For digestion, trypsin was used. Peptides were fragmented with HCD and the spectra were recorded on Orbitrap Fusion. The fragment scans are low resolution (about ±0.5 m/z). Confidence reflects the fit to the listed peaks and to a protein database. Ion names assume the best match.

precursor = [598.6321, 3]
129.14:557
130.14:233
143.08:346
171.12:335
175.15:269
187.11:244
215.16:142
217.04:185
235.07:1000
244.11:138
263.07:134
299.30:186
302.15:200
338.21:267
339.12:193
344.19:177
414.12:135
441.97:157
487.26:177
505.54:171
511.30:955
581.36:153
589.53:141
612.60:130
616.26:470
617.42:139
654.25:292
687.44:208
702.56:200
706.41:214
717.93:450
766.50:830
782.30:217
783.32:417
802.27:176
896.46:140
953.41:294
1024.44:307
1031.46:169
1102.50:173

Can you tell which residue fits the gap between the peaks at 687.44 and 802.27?
The gap comes to 114.83. The residue that fits is aspartate (D), residue mass 115.03.

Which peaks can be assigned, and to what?
- y1-H2O, 129.14
- a2, 235.07
- y4^2+, 244.11
- b2, 263.07
- y6^2+, 344.19
- y4, 487.26
- y14^3+, 511.30
- y5, 616.26
- y5 iso1, 617.42
- b12^2+, 654.25
- y6, 687.44
- y13^2+, 717.93
- y14^2+, 766.50
- y7, 802.27
- y9, 1031.46
- y10, 1102.50

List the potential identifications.
1) DFPGFKANDDAEALRK: 99%

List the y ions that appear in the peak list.
y4, y5, y6, y7, y9, y10, y13 and y14.

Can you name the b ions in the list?
b2 and b12.

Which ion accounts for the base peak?
m/z: 235.07 | Ion: a2 | Description: the first 2 residues (DF), charge 1+, minus CO

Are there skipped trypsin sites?
2, after K6 and R15.